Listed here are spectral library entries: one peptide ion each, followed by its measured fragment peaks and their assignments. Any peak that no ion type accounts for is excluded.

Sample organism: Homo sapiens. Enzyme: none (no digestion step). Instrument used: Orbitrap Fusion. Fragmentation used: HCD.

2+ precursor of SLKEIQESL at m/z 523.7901
84.044 24 immonium E-H2O
84.081 25 immonium K-NH3
86.096 100 immonium L/I
101.071 11 immonium Q
102.055 19 immonium E
132.102 60 y1
173.129 58 a2
189.087 3 int(ES-CO)
199.072 5 int(ES-H2O)
201.124 25 b2
215.139 5 int(EI-CO)
217.082 7 int(ES)
219.134 45 y2
225.124 3 int(EI-H2O)
240.098 3 int(QE-H2O)
240.135 5 int(KE-H2O)
242.150 4 int(IQ)
242.187 3 int(LK)
243.134 8 int(EI)
258.109 5 int(QE)
258.145 3 int(KE)
329.219 5 b3
330.167 7 y3-H2O
348.177 10 y3
350.206 3 b6(2+)
353.219 3 int(LKE-H2O)
371.193 3 int(EIQ)
371.230 5 int(LKE)
414.728 10 b7(2+)
440.251 9 b4-H2O
449.239 12 b8-H2O(2+)
458.241 18 b8(2+)
476.236 11 y4
499.288 5 int(KEIQ)
514.786 25 precursor-H2O(2+)
543.352 3 a5
553.336 3 b5-H2O
571.346 27 b5
681.389 3 b6-H2O
682.380 3 b6-NH3
699.404 26 b6
718.365 4 y6
810.438 5 b7-H2O
811.427 4 b7-NH3
828.448 38 b7
846.457 23 y7
897.467 8 b8-H2O
915.478 30 b8
ID confidence: 0.99

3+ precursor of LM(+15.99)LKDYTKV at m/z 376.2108
84.081 73 immonium K-NH3
86.096 100 immonium L/I
101.107 3 immonium K
118.086 9 y1
136.076 16 immonium Y
197.129 12 b2-CH4SO
229.155 4 y2-NH3
233.132 11 a2
246.181 11 y2
251.657 2 b4(2+)
255.650 1 y4(2+)
261.127 13 b2
309.170 3 b5(2+)
347.229 8 y3
354.878 35 precursor-CH4SO(3+)
357.213 2 int(LKD)
368.698 1 y6-NH3(2+)
370.208 5 precursor-H2O(3+)
370.537 5 precursor-NH3(3+)
374.211 2 b3
380.145 2 int(DYT)
407.193 2 int(KDY)
433.753 32 y7(2+)
475.271 8 y8-CH4SO(2+)
492.281 2 y4-H2O
498.266 3 y8-H2O(2+)
498.761 3 y8-NH3(2+)
504.249 4 int(M(+15.99)LKD)
507.270 49 y8(2+)
508.239 2 int(KDYT)
510.292 7 y4
617.332 2 b5
625.319 10 y5
753.413 6 y6
ID confidence: 0.99

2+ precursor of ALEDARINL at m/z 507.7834
84.044 4 immonium E-H2O
86.096 90 immonium L/I
87.055 2 immonium N
102.055 7 immonium E
112.087 3 immonium R-NH3
132.102 10 y1
157.134 84 a2
159.076 1 int(DA-CO)
185.129 44 b2
187.071 2 int(DA)
215.139 4 int(LE-CO)
227.067 2 int(ED-H2O)
228.134 3 y2-H2O
228.146 2 int(AR)
229.118 5 y2-NH3
243.134 5 int(LE)
245.077 2 int(ED)
246.145 7 y2
270.193 2 int(RI)
314.172 6 b3
343.173 2 int(DAR)
359.230 2 y3
406.717 3 y7-H2O(2+)
415.723 8 y7(2+)
429.199 2 b4
442.236 9 b8(2+)
455.273 2 int(ARIN)
456.257 5 int(DARI)
472.215 3 int(EDAR)
472.264 3 y8(2+)
498.304 2 y4-NH3
498.778 5 precursor-H2O(2+)
499.272 8 precursor-NH3(2+)
500.236 2 b5
515.330 6 y4
569.341 1 y5-NH3
586.368 40 y5
656.336 6 b6
684.367 2 y6-NH3
701.394 44 y6
741.427 1 a7
769.424 7 b7
812.426 9 y7-H2O
813.418 5 y7-NH3
830.436 100 y7
883.462 5 b8
943.519 2 y8
ID confidence: 0.99